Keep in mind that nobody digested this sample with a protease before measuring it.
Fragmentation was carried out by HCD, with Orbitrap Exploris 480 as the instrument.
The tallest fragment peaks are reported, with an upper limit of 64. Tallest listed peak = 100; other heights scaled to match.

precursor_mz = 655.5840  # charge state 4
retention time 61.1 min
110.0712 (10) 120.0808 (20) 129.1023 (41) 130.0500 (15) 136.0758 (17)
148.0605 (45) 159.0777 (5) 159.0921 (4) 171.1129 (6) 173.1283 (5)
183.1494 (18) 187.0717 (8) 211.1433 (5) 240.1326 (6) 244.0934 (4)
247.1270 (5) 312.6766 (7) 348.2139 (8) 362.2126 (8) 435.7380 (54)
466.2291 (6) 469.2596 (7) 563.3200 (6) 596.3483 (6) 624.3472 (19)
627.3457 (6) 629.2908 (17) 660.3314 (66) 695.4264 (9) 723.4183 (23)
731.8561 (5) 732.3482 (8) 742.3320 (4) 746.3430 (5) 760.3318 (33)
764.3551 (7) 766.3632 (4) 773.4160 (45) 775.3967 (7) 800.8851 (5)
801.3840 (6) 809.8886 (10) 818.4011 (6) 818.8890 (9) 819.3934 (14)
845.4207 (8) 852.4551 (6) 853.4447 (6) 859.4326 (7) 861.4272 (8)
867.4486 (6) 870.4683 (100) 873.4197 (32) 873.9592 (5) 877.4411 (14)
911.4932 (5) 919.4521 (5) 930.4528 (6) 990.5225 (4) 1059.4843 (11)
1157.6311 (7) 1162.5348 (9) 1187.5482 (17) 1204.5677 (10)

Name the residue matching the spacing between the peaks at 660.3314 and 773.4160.
Observed difference: 113.0846. Matching residue: leucine or isoleucine (L/I). Residue mass: 113.0841.

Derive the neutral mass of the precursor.
Taking the proton mass 1.00728 off the m/z and then multiplying by 4 gives 2618.307 Da.

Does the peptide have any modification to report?
Nope.

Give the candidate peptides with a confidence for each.
KSSYYMIGEQKFSSLPLGREAVE, probability 0.99

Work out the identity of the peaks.
F immonium	120.08
y1-H2O	130.05
Y immonium	136.08
y1	148.06
internal GE-CO	159.08
internal IG	171.11
internal LP-CO	183.15
internal GE	187.07
internal LP	211.14
y2	247.13
y8++	435.74
b4	466.23
internal PLGREA	624.35
b5	629.29
y6	660.33
b12++	731.86
b6-H2O	742.33
b6	760.33
b13-H2O++	766.36
y7	773.42
b14-H2O++	809.89
b14++	818.89
b14++ M+1	819.39
a7	845.42
y8-H2O	852.46
y8-NH3	853.44
y8	870.47
b7	873.42
y16++	873.96
b9	1059.48
b10	1187.55

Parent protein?
Nicotinamide N-methyltransferase (NNMT, P40261, Homo sapiens), residues 200 to 222.